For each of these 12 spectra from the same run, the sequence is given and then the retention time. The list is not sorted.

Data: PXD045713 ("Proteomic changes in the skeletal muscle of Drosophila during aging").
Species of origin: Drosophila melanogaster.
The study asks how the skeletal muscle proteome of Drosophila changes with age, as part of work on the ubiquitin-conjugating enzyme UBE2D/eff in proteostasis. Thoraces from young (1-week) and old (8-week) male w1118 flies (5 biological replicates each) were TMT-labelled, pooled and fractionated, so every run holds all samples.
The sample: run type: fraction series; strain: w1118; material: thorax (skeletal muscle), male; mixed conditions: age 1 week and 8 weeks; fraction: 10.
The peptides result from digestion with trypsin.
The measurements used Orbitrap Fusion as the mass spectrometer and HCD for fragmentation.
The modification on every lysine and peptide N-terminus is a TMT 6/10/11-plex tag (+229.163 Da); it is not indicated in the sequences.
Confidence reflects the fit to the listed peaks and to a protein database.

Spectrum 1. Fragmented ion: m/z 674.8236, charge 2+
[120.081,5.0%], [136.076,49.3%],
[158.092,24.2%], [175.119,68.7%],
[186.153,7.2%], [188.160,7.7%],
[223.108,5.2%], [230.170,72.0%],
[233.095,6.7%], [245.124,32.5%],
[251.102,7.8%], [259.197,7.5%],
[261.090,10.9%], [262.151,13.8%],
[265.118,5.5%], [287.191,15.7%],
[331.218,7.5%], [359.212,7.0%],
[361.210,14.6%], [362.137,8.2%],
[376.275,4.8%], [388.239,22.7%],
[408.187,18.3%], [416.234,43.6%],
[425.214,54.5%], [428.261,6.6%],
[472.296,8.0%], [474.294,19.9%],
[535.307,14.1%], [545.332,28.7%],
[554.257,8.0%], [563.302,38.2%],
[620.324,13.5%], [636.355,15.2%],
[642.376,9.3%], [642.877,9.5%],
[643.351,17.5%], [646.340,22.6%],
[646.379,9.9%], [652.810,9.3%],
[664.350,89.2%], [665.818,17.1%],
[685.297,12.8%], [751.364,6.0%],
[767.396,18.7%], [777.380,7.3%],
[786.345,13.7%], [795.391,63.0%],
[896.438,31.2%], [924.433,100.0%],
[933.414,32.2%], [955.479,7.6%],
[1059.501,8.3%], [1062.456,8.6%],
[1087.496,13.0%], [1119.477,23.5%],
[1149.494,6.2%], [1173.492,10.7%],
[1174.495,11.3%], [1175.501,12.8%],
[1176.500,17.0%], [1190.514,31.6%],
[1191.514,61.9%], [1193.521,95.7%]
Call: GEFTMEYSR
Confidence: 99%
Alternatives: n/a
Annotated peaks: 924.43 [b(6)], 664.35 [b(4)], 230.17 [tag ion], 175.12 [y(1)], 795.39 [b(5)], 425.21 [y(3)], 136.08 [immonium Y], 416.23 [b(2)], 563.30 [b(3)], 245.12 [y(2)-NH3], 933.41 [y(7)], 896.44 [a(6)], 158.09 [y(1)-NH3], 388.24 [a(2)], 646.34 [b(4)-H2O], 767.40 [a(5)], 408.19 [y(3)-NH3], 665.82 [parent-H2O^2], 287.19 [b(1)], 636.36 [a(4)], 535.31 [a(3)], 262.15 [y(2)], 786.35 [y(6)], 1087.50 [b(7)], 685.30 [y(5)], 261.09 [ME internal], 1062.46 [y(8)], 1059.50 [a(7)], 362.14 [TME internal], 554.26 [y(4)], 251.10 [YS internal], 259.20 [a(1)], 777.38 [b(5)-H2O], 233.10 [TM internal], 223.11 [YS-CO internal], 120.08 [immonium F]
RT: 44.2 min

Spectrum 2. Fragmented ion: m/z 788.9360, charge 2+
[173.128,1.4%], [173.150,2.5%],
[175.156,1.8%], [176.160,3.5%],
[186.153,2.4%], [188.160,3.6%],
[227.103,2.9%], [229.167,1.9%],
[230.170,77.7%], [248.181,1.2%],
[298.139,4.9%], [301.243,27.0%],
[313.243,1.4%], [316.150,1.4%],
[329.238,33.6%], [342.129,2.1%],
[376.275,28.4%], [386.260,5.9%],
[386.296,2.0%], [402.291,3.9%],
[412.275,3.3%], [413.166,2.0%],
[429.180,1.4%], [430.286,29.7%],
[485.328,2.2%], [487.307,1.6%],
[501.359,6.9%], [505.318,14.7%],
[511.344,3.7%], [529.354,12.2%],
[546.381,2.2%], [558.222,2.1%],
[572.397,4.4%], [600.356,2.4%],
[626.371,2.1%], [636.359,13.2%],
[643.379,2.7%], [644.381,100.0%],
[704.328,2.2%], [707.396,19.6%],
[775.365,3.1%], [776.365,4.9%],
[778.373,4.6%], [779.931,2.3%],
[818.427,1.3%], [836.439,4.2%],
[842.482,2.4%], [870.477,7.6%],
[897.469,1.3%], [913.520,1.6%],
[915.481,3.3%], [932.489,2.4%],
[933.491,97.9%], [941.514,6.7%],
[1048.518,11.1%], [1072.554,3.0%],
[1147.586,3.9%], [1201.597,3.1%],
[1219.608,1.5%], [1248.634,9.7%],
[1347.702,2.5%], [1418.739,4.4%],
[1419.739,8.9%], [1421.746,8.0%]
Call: VTVDPEAMEK
Confidence: 99%
Alternatives: n/a
Annotated peaks: 644.38 [b(4)], 933.49 [y(6)], 230.17 [tag ion], 329.24 [b(1)], 430.29 [b(2)], 376.28 [y(1)], 301.24 [a(1)], 707.40 [y(4)], 505.32 [y(2)], 636.36 [y(3)], 529.35 [b(3)], 1048.52 [y(7)], 1248.63 [y(9)], 870.48 [b(6)], 501.36 [a(3)], 941.51 [b(7)], 298.14 [PEA internal], 836.44 [y(5)], 1147.59 [y(8)], 402.29 [a(2)], 511.34 [b(3)-H2O], 412.28 [b(2)-H2O], 915.48 [y(6)-H2O], 1201.60 [b(9)], 1072.55 [b(8)], 227.10 [PE internal], 842.48 [a(6)], 779.93 [parent-H2O^2], 558.22 [PEAME internal], 626.37 [b(4)-H2O], 342.13 [DPE internal], 413.17 [DPEA internal], 487.31 [y(2)-H2O], 913.52 [a(7)], 316.15 [TVD internal], 429.18 [PEAM internal], 818.43 [y(5)-H2O]
RT: 60.7 min

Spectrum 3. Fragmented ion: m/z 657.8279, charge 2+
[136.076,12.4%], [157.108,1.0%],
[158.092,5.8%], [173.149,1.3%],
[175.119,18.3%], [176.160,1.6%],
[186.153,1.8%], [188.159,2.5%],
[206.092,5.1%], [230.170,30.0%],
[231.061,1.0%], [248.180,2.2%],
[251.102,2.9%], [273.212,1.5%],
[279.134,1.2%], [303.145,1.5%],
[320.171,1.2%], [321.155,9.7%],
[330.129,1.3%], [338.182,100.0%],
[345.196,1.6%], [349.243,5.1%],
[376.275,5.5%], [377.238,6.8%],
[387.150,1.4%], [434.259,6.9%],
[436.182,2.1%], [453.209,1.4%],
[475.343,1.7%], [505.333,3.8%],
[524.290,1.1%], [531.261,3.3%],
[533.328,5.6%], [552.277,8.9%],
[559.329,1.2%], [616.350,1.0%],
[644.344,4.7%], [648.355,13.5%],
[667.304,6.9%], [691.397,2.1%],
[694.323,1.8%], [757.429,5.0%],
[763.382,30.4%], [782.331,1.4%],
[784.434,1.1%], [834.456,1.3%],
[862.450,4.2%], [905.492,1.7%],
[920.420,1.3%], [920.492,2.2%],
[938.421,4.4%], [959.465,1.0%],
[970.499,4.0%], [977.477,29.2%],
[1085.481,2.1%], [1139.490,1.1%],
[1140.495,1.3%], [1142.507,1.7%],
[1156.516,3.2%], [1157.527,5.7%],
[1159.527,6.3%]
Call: FGVDDVDYR
Confidence: 99%
Alternatives: n/a
Annotated peaks: 338.18 [y(2)], 763.38 [b(5)], 230.17 [tag ion], 977.48 [b(7)], 175.12 [y(1)], 648.36 [b(4)], 136.08 [immonium Y], 321.16 [y(2)-NH3], 552.28 [y(4)], 667.30 [y(5)], 434.26 [b(2)], 377.24 [b(1)], 158.09 [y(1)-NH3], 533.33 [b(3)], 349.24 [a(1)], 938.42 [y(8)], 862.45 [b(6)], 505.33 [a(3)], 436.18 [y(3)-NH3], 782.33 [y(6)], 453.21 [y(3)], 387.15 [GVDD internal], 834.46 [a(6)], 330.13 [VDD internal], 320.17 [y(2)-H2O], 959.47 [b(7)-H2O], 231.06 [DD internal], 157.11 [y(1)-H2O]
RT: 53.3 min

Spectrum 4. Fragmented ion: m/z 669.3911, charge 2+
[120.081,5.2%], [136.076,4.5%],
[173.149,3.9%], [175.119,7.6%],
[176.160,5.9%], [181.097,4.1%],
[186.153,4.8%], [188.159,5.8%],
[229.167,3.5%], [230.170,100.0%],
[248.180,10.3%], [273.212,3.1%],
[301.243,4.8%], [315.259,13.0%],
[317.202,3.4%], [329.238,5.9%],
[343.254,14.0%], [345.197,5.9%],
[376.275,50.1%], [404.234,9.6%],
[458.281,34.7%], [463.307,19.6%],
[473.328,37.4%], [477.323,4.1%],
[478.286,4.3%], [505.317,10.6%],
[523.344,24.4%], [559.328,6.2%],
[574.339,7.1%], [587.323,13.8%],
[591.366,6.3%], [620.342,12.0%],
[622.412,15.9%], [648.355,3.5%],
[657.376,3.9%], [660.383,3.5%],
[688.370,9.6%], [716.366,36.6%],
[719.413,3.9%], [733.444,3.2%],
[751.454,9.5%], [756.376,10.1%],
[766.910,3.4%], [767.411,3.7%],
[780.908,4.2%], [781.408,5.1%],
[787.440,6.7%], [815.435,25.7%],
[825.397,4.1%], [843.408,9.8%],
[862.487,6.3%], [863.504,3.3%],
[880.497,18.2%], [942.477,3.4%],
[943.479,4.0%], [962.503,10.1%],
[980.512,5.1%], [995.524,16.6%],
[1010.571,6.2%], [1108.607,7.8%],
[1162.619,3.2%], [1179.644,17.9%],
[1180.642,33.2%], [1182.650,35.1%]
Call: LDEEVFK
Confidence: 99%
Alternatives: n/a
Annotated peaks: 230.17 [tag ion], 376.28 [y(1)], 716.37 [b(4)], 458.28 [b(2)], 815.44 [b(5)], 523.34 [y(2)], 880.50 [y(5)], 995.52 [y(6)], 622.41 [y(3)], 343.25 [b(1)], 587.32 [b(3)], 315.26 [a(1)], 962.50 [b(6)], 688.37 [a(4)], 751.45 [y(4)], 787.44 [a(5)], 862.49 [y(5)-H2O], 559.33 [a(3)], 120.08 [immonium F], 660.38 [parent-H2O^2], 733.44 [y(4)-H2O]
RT: 68.0 min

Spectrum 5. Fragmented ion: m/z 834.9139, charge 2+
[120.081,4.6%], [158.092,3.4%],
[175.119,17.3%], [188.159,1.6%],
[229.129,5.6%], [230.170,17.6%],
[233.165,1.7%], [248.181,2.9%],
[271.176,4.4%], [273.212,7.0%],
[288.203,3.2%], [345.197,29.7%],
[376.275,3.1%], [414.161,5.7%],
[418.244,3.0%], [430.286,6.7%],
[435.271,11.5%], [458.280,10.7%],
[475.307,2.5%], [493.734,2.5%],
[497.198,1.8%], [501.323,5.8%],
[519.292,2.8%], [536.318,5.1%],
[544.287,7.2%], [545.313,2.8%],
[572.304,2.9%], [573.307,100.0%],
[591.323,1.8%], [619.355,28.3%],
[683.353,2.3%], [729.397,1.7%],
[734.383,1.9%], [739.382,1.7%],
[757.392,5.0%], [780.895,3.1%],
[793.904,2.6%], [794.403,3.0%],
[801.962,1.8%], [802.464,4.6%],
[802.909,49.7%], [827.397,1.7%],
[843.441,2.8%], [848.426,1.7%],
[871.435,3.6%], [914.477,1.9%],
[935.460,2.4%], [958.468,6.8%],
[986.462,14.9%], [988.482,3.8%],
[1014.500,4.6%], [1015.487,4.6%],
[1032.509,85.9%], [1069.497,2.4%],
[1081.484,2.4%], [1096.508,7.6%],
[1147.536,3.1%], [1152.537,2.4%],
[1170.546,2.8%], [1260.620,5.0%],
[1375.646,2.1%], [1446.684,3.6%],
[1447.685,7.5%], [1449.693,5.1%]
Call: DLDPSNDM(+15.99)TFLR
Confidence: 90%
Alternatives: n/a
Annotated peaks: 573.31 [b(3)], 1032.51 [y(9)-CH4SO], 802.91 [parent-CH4SO^2], 345.20 [b(1)], 619.36 [y(5)-CH4SO], 230.17 [tag ion], 175.12 [y(1)], 986.46 [b(7)], 435.27 [y(3)], 458.28 [b(2)], 1096.51 [y(9)], 958.47 [a(7)], 430.29 [a(2)], 414.16 [DPSN internal], 536.32 [y(4)], 757.39 [b(5)], 1260.62 [y(11)-CH4SO], 120.08 [immonium F], 271.18 [y(2)-NH3], 871.44 [b(6)], 158.09 [y(1)-NH3], 288.20 [y(2)], 1147.54 [y(10)-CH4SO], 418.24 [y(3)-NH3], 1170.55 [b(9)-CH4SO], 843.44 [a(6)], 545.31 [a(3)], 519.29 [y(4)-NH3], 935.46 [y(8)-CH4SO], 1069.50 [b(8)-CH4SO], 683.35 [y(5)], 734.38 [y(6)-CH4SO], 848.43 [y(7)-CH4SO], 729.40 [a(5)], 739.38 [b(5)-H2O]
RT: 60.7 min

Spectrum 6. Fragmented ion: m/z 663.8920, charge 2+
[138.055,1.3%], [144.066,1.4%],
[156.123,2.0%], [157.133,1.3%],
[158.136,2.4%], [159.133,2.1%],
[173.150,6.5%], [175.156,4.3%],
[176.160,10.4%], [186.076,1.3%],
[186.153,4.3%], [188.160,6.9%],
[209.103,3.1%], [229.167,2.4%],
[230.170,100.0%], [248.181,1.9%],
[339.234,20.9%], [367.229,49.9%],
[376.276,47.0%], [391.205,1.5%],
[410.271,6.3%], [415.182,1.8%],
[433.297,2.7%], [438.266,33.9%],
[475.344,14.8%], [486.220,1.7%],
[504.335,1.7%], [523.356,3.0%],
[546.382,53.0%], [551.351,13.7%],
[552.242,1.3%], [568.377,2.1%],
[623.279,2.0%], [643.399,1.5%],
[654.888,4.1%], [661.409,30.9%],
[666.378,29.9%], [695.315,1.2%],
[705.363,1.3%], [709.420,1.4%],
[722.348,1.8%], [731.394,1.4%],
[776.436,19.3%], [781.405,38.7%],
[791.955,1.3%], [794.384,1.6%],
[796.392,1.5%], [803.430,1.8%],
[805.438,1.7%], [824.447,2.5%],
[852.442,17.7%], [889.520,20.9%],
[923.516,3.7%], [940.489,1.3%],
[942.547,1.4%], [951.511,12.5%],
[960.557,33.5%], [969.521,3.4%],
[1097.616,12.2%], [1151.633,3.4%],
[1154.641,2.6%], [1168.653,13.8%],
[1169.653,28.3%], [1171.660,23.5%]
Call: HALDDAVK
Confidence: 99%
Alternatives: n/a
Annotated peaks: 230.17 [tag ion], 546.38 [y(3)], 367.23 [b(1)], 376.28 [y(1)], 781.41 [b(5)], 438.27 [b(2)], 960.56 [y(7)], 661.41 [y(4)], 666.38 [b(4)], 339.23 [a(1)], 889.52 [y(6)], 776.44 [y(5)], 852.44 [b(6)], 475.34 [y(2)], 551.35 [b(3)], 951.51 [b(7)], 410.27 [a(2)], 654.89 [parent-H2O^2], 923.52 [a(7)], 523.36 [a(3)], 824.45 [a(6)], 415.18 [ALDD internal], 643.40 [y(4)-H2O], 391.21 [b(5)^2], 942.55 [y(7)-H2O]
RT: 33.1 min

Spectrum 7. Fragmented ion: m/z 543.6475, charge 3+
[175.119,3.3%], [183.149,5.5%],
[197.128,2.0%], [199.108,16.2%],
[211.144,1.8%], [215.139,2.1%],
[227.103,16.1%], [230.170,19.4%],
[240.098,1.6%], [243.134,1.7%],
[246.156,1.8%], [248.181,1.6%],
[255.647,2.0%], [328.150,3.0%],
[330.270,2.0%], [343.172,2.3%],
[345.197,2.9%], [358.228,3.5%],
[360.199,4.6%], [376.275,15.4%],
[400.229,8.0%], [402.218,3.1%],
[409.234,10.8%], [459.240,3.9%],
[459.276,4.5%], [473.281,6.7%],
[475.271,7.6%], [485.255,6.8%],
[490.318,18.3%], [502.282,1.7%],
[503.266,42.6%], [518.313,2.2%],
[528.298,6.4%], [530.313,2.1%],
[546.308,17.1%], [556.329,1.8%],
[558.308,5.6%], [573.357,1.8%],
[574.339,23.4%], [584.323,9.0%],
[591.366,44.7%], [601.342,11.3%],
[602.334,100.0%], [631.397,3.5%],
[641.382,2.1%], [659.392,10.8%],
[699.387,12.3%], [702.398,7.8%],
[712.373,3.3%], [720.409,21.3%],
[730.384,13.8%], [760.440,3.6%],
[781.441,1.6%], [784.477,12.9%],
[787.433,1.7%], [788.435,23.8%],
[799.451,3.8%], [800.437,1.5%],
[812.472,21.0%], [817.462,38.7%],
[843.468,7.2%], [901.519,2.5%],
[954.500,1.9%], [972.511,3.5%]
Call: DGTVPLPETNK
Confidence: 99%
Alternatives: n/a
Annotated peaks: 602.33 [b(4)], 591.37 [y(3)], 503.27 [b(3)], 817.46 [y(5)], 574.34 [y(3)-NH3], 720.41 [y(4)], 812.47 [b(6)], 230.17 [tag ion], 490.32 [y(2)], 199.11 [PE-CO internal], 227.10 [PE internal], 376.28 [y(1)], 784.48 [a(6)], 699.39 [b(5)], 409.23 [y(5)^2], 584.32 [b(4)-H2O], 400.23 [y(5)-H2O^2], 702.40 [y(4)-H2O], 475.27 [a(3)], 485.26 [b(3)-H2O], 183.15 [PL-CO internal], 799.45 [y(5)-H2O], 402.22 [b(2)], 328.15 [PET internal], 345.20 [b(1)], 197.13 [VP internal], 573.36 [y(3)-H2O], 211.14 [PL internal], 800.44 [y(5)-NH3]
RT: 53.6 min

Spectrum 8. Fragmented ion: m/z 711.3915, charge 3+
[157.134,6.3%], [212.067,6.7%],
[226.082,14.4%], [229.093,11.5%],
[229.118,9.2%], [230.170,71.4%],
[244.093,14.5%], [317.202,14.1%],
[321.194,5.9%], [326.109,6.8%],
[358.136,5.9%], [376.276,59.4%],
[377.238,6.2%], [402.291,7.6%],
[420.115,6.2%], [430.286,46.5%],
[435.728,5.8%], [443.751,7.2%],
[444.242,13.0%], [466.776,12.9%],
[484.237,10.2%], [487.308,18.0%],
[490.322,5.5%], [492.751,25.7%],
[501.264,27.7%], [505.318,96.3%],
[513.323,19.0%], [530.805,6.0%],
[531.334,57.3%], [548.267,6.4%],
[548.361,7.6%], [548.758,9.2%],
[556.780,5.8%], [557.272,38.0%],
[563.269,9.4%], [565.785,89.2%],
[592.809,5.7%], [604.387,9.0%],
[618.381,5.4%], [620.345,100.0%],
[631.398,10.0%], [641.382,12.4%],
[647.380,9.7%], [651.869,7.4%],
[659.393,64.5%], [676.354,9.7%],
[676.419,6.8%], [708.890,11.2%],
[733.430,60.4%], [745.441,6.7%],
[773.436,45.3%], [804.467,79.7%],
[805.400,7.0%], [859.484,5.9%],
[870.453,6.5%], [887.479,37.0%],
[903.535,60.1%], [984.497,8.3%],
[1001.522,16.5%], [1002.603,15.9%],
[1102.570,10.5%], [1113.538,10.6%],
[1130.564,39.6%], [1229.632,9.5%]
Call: SLTQNNNEVVALDEK
Confidence: 99%
Alternatives: n/a
Annotated peaks: 620.35 [y(3)], 505.32 [y(2)], 804.47 [y(5)], 230.17 [tag ion], 659.39 [b(4)], 733.43 [y(4)], 903.54 [y(6)], 376.28 [y(1)], 531.33 [b(3)], 430.29 [b(2)], 773.44 [b(5)], 1130.56 [b(8)], 887.48 [b(6)], 513.32 [b(3)-H2O], 487.31 [y(2)-H2O], 1001.52 [b(7)], 1002.60 [y(7)], 244.09 [NE internal], 226.08 [NE-H2O internal], 317.20 [b(1)], 641.38 [b(4)-H2O], 229.09 [NN internal], 1113.54 [b(8)-NH3], 1102.57 [a(8)], 631.40 [a(4)], 1229.63 [b(9)], 229.12 [EV internal], 984.50 [b(7)-NH3], 402.29 [a(2)], 745.44 [a(5)], 870.45 [b(6)-NH3], 859.48 [a(6)], 358.14 [NNE internal]
RT: 62.3 min

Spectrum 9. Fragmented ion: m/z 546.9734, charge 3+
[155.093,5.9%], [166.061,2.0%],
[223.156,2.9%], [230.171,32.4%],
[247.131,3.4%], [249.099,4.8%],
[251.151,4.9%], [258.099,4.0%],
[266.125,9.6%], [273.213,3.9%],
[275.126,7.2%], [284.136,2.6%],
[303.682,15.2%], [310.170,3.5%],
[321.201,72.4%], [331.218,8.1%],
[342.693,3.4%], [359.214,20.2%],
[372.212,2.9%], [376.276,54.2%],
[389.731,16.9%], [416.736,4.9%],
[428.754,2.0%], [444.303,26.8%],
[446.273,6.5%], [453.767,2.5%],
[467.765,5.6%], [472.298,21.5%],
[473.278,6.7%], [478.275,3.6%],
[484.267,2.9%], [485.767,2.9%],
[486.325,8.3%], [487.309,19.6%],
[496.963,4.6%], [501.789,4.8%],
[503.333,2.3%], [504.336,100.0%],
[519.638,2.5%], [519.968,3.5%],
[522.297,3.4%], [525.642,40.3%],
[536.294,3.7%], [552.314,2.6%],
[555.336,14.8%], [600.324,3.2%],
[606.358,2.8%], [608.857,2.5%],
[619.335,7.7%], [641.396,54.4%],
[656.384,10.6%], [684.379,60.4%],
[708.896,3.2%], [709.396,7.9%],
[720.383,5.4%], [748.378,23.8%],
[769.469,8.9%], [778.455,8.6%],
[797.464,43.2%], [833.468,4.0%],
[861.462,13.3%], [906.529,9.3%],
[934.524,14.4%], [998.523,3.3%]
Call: EIM(+15.99)ELHHQK
Confidence: 99%
Alternatives: n/a
Annotated peaks: 504.34 [y(2)], 321.20 [y(3)^2], 684.38 [b(4)-CH4SO], 641.40 [y(3)], 376.28 [y(1)], 797.46 [b(5)-CH4SO], 525.64 [parent-CH4SO^3], 230.17 [tag ion], 444.30 [a(2)], 748.38 [b(4)], 472.30 [b(2)], 359.21 [b(1)], 487.31 [y(2)-NH3], 389.73 [y(4)^2], 555.34 [b(3)-CH4SO], 934.52 [b(6)-CH4SO], 861.46 [b(5)], 266.13 [HQ internal], 778.46 [y(4)], 486.33 [y(2)-H2O], 331.22 [a(1)], 619.34 [b(3)], 275.13 [HH internal], 446.27 [y(5)^2], 720.38 [a(4)], 251.15 [LH internal], 501.79 [y(6)-H2O^2], 833.47 [a(5)], 247.13 [HH-CO internal], 998.52 [b(6)], 223.16 [LH-CO internal]
RT: 28.8 min

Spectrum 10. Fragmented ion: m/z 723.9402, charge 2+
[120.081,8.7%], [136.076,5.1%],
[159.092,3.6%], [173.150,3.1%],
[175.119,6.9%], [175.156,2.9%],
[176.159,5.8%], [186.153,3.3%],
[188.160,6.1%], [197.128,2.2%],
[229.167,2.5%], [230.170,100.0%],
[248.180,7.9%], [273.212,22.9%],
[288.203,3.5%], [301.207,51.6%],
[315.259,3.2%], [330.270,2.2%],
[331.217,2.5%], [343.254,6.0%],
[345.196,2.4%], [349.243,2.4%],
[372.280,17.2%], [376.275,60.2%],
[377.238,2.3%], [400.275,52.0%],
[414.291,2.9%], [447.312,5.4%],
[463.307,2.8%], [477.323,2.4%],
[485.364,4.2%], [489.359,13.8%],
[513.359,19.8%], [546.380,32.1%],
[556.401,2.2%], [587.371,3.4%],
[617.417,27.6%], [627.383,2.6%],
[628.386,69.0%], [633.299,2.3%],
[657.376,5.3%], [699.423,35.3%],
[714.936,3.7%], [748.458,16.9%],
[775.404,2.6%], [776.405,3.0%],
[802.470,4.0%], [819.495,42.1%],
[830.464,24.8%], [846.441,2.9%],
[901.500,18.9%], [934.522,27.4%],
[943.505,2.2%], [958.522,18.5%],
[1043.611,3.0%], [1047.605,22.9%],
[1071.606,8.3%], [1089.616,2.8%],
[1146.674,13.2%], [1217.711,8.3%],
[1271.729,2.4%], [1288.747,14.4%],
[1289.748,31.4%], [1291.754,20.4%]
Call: AVIDAMAGLK
Confidence: 99%
Alternatives: n/a
Annotated peaks: 230.17 [tag ion], 628.39 [b(4)], 376.28 [y(1)], 400.28 [b(2)], 301.21 [b(1)], 819.50 [y(6)], 699.42 [b(5)], 546.38 [y(3)], 617.42 [y(4)], 934.52 [y(7)], 830.46 [b(6)], 273.21 [a(1)], 1047.61 [y(8)], 513.36 [b(3)], 901.50 [b(7)], 958.52 [b(8)], 372.28 [a(2)], 748.46 [y(5)], 489.36 [y(2)], 1146.67 [y(9)], 1071.61 [b(9)], 485.36 [a(3)], 802.47 [y(6)-NH3], 714.94 [parent-H2O^2], 1043.61 [a(9)]
RT: 94.2 min

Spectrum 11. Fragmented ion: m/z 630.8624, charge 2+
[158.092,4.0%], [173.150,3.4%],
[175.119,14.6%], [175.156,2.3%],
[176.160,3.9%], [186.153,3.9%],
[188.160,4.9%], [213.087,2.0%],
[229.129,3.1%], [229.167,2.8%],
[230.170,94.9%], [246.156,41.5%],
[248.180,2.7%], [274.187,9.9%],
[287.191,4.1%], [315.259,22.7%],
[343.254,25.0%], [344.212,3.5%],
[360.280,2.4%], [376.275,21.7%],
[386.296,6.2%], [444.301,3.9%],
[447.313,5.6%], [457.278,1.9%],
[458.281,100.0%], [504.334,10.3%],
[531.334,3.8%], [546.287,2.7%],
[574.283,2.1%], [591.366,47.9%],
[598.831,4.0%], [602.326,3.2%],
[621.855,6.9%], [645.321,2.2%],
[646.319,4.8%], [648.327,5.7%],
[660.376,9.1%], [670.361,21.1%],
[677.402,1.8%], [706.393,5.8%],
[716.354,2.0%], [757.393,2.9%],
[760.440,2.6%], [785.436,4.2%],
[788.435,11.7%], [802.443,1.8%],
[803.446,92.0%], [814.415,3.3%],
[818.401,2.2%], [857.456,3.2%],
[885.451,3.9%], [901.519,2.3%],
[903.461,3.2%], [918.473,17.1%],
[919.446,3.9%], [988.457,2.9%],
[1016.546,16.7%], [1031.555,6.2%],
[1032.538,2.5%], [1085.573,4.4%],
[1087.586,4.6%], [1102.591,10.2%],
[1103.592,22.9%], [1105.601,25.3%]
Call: IDPDSGAK
Confidence: 99%
Alternatives: n/a
Annotated peaks: 458.28 [b(2)], 230.17 [tag ion], 803.45 [y(6)], 591.37 [y(4)], 343.25 [b(1)], 315.26 [a(1)], 376.28 [y(1)], 670.36 [b(4)], 918.47 [y(7)], 504.33 [y(3)], 621.86 [parent-H2O^2], 706.39 [y(5)], 447.31 [y(2)], 785.44 [y(6)-H2O], 885.45 [b(7)], 814.42 [b(6)], 857.46 [a(7)], 757.39 [b(5)], 213.09 [DP internal]
RT: 36.3 min

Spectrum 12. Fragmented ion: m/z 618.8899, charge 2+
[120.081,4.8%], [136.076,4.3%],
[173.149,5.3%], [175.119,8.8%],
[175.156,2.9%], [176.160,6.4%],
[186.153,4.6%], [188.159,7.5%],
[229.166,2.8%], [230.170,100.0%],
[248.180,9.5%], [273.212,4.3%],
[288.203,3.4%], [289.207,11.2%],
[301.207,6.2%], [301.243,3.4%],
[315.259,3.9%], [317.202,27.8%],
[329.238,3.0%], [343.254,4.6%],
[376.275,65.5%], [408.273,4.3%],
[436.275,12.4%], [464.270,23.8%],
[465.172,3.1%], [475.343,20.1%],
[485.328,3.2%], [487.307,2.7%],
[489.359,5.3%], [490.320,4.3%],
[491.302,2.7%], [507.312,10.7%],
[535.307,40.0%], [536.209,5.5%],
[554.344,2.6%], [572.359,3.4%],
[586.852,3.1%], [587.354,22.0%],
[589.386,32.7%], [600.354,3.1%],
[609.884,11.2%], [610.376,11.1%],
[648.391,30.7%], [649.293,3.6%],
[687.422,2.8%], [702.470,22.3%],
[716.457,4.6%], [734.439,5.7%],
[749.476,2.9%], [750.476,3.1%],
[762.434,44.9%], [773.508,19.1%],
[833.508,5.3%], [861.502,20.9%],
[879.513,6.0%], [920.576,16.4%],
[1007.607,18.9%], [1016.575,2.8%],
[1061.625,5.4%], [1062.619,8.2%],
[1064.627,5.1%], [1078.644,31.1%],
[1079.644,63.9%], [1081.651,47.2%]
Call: SFALNVK
Confidence: 99%
Alternatives: n/a
Annotated peaks: 230.17 [tag ion], 376.28 [y(1)], 762.43 [b(5)], 535.31 [b(3)], 589.39 [y(3)], 648.39 [b(4)], 317.20 [b(1)], 464.27 [b(2)], 702.47 [y(4)], 861.50 [b(6)], 475.34 [y(2)], 773.51 [y(5)], 920.58 [y(6)], 436.28 [a(2)], 289.21 [a(1)], 609.88 [parent-H2O^2], 610.38 [parent-NH3^2], 507.31 [a(3)], 734.44 [a(5)], 833.51 [a(6)], 120.08 [immonium F], 572.36 [y(3)-NH3]
RT: 67.1 min